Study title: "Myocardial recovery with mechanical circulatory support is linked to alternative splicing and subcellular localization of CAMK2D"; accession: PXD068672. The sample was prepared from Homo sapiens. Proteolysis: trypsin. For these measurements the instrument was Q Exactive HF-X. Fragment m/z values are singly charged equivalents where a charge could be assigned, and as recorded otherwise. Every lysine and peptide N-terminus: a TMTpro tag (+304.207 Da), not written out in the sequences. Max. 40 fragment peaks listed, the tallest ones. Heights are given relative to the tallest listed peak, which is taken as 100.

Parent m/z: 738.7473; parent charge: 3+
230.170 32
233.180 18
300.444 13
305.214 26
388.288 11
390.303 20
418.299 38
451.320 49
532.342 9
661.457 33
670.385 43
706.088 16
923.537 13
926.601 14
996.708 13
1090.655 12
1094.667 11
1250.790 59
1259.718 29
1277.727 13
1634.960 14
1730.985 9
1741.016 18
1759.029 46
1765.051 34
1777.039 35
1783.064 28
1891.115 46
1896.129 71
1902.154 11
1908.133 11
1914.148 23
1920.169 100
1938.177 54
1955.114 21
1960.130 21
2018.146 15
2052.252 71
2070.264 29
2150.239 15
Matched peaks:
451.320: y1 +K
996.708: y3 +LK
418.299: b1 +L
390.303: a1
706.088: precursor-H3PO4(3+)
305.214: cleaved tag
Rank 1: LM[Oxidation]S[Phospho]VEEELKK (confidence 90%)
PTMs: oxidation on M2 and phosphorylation on S3; Molecular formula: C76[13C]21H168N15[15N]6O31PS; Monoisotopic mass: 2213.2200 Da; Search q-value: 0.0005; Species: Homo sapiens; Observed mass: 2213.220 Da; Order taken from the database: M2-E7, L8-K9